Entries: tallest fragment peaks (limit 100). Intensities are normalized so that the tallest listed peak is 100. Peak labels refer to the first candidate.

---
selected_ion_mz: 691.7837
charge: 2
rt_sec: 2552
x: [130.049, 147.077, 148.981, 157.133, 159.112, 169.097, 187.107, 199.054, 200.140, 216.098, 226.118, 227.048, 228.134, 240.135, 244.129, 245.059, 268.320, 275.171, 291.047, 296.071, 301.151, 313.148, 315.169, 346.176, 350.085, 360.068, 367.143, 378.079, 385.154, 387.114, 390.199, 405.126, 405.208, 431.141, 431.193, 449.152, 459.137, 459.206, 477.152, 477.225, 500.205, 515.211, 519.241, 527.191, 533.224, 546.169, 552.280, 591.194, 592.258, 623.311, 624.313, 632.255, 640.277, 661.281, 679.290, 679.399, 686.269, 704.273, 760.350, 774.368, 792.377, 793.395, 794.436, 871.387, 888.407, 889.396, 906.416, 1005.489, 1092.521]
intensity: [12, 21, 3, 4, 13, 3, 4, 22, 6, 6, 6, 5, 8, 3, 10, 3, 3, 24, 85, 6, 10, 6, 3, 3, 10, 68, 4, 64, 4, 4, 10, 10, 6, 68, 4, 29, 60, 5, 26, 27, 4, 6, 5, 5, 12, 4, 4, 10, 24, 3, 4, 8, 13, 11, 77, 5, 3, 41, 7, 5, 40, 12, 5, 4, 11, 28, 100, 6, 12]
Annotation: 147.077 = y1 | 275.171 = y2 | 390.199 = y3 | 477.225 = y4 | 592.258 = y5 | 679.290 = y6 | 792.377 = y7 | 906.416 = y8 | 1005.489 = y9 | 1092.521 = y10 | 291.047 = b2 | 378.079 = b3 | 477.152 = b4 | 591.194 = b5 | 704.273 = b6 | 130.049 = y1-NH3 | 661.281 = y6-H2O | 774.368 = y7-H2O | 888.407 = y8-H2O | 889.396 = y8-NH3 | 227.048 = b2-CH4SO | 360.068 = b3-H2O | 459.137 = b4-H2O | 527.191 = b5-CH4SO | 640.277 = b6-CH4SO | 686.269 = b6-H2O | 350.085 = a3 | 449.152 = a4 | 159.112 = internal SV-CO | 169.097 = internal SV-H2O | 187.107 = internal SV | 200.140 = internal NL-CO | 228.134 = internal NL | 244.129 = internal DK | 301.151 = internal SVN | 315.169 = internal NLS | 405.126 = internal SDSD
Match: C[+39.9949]M[+15.9949]SVNLSDSDKQ
ID confidence: 90%
Other candidates: none in contention
Mass error: +2.8 ppm
Bonds covered: 10 of 11
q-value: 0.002
Neutral mass: 1381.553 Da
Order taken from the database: C1-M2

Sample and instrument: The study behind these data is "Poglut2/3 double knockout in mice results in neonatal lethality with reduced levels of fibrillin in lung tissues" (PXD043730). Sample from Mus musculus. Protein digestion was performed with trypsin. The mass spectrometer used was Q Exactive, with HCD as the fragmentation method.